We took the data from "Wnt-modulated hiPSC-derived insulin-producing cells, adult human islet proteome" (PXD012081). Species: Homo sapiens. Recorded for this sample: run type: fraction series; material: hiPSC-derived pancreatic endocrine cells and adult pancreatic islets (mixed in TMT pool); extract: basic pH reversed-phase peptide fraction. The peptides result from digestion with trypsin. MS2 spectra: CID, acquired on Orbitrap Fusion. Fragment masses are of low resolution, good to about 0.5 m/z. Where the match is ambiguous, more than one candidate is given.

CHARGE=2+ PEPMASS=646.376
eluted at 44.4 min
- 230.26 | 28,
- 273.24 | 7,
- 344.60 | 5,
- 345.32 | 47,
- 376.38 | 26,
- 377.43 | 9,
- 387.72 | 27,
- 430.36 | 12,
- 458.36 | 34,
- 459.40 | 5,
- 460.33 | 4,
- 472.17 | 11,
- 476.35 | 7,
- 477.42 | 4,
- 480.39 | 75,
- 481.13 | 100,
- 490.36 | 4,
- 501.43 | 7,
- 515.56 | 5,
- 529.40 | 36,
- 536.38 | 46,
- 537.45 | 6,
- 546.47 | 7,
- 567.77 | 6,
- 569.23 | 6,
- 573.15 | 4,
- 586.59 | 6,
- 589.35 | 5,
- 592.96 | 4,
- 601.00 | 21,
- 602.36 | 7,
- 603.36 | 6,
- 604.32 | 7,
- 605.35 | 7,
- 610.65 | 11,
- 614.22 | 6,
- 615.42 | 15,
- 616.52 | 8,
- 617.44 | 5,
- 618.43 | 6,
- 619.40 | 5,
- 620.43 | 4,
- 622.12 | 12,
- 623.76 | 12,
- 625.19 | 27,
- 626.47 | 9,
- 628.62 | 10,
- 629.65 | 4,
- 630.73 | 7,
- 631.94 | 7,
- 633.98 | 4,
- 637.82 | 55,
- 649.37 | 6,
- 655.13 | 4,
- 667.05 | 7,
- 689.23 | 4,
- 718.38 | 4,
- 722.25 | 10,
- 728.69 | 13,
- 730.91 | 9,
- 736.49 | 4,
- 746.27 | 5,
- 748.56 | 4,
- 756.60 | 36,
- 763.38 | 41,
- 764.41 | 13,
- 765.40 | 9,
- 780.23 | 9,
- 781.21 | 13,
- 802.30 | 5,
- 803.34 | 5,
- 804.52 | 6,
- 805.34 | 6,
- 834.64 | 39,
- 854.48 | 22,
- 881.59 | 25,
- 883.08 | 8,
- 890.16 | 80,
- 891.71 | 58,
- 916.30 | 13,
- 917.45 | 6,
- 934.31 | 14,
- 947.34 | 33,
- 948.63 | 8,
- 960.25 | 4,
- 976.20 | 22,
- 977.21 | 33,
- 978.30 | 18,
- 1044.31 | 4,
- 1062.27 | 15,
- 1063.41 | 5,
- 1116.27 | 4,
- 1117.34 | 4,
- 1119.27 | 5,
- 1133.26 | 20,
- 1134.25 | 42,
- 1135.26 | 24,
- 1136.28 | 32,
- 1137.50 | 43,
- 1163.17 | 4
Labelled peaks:
ion	m/z
y1 +K(+229.16)	376.38
y2 +C(+57.02)	536.38
y3 +I	649.37
y4 +N	763.38
y5 +A	834.64
y6 +L	947.34
b1 +(+229.16)-D	345.32
b2 +L	458.36
b3 +A	529.40
b5 +NI	756.60
b4-NH3	626.47
a2	430.36
a3	501.43
a4	615.42
precursor-H2O++	637.82
y1 M+1	377.43
b2 M+1	459.40
y2 M+1	537.45
y4 M+1	764.41
Plausible peptides: {"(+229.16)-DLANIC(+57.02)K(+229.16)": "confident"}
Elemental formula: C50[13C]8H100N12[15N]2O16S; Theoretical neutral mass: 1290.7372 Da; Protein: Complex I assembly factor TIMMDC1, mitochondrial (TIMMDC1, Q9NPL8); Protein's organism: Homo sapiens